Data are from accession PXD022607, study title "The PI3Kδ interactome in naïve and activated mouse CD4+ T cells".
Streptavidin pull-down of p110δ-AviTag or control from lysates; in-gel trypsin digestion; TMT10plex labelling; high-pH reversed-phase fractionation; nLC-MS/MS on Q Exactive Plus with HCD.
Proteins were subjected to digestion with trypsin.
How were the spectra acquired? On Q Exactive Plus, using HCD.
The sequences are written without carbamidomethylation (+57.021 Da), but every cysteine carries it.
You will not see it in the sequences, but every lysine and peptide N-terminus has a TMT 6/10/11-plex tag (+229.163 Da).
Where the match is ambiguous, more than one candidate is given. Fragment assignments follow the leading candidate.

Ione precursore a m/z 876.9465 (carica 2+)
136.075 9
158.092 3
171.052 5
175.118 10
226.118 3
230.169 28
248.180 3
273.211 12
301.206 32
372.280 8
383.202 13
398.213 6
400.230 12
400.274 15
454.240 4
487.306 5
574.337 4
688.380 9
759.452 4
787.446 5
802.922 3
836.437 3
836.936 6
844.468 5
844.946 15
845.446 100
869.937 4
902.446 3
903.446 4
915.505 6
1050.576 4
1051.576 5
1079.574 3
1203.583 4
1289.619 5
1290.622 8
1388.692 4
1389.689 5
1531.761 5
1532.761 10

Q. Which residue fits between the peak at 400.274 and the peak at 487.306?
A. For a gap of 87.032, the match is serine (S), with residue mass 87.032.

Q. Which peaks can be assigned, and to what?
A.
| m/z | ion |
|---|---|
| 175.118 | y1 +R |
| 400.230 | y4 +PGA |
| 301.206 | b1 +A |
| 400.274 | b2 +V |
| 487.306 | b3 +S |
| 574.337 | b4 +S |
| 688.380 | b5 +N |
| 787.446 | b6 +V |
| 844.468 | b7 +G |
| 915.505 | b8 +A |
| 158.092 | y1-NH3 |
| 383.202 | y4-NH3 |
| 902.446 | y9-CH4SO |
| 1289.619 | y13-CH4SO |
| 1388.692 | y14-CH4SO |
| 273.211 | a1 |
| 372.280 | a2 |
| 759.452 | a6 |
| 844.946 | parent-CH4SO²⁺ |
| 226.118 | int. PGA |
| 136.075 | Y immonium |
| 230.169 | whole tag |
| 1389.689 | y14-CH4SO iso1 |

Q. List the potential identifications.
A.
  AVSSNVGAYM[Oxidation]QPGAR, 99%

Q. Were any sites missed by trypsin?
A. The peptide contains none.

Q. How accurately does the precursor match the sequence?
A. With a calculated m/z of 876.9487, the error comes to -2.5 ppm.